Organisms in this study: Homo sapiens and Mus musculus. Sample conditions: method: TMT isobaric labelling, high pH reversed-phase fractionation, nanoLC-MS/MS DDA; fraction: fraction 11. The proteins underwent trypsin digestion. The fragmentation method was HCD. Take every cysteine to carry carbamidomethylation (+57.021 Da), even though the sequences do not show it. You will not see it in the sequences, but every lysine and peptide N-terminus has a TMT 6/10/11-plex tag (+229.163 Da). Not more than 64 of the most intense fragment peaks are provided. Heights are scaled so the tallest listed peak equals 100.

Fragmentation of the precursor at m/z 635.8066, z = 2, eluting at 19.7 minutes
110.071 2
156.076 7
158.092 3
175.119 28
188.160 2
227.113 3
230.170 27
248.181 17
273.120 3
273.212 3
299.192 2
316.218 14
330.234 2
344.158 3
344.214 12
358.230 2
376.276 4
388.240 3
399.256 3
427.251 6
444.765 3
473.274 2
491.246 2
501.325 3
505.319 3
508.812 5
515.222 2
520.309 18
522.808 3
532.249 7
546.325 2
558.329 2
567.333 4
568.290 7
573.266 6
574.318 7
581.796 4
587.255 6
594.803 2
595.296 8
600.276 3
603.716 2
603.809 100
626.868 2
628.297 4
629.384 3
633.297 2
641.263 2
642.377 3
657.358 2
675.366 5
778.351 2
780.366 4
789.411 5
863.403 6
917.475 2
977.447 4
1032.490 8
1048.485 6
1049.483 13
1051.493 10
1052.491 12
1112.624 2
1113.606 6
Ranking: {"NM[Oxidation]FTNQDR": 0.99}
Elemental formula: C49[13C]4H84N15[15N]O18S; Monoisotopic mass: 1269.5975 Da; Share of listed intensity explained: 54%; Bonds covered: 5 of 7; Measured neutral mass: 1269.599 Da; Residues whose order the peaks leave open: N5-D7
Assigned peaks: 158.092 [y1-17], 175.119 [y1], 230.170 [intact tag], 273.120 [y2-17], 316.218 [a1], 344.214 [b1], 427.251 [b2-64], 491.246 [b2], 515.222 [y4-17], 532.249 [y4], 574.318 [b3-64], 603.809 [precursor-64(2+)], 633.297 [y5], 675.366 [b4-64], 780.366 [y6], 789.411 [b5-64], 863.403 [y7-64], 917.475 [b6-64], 1032.490 [b7-64]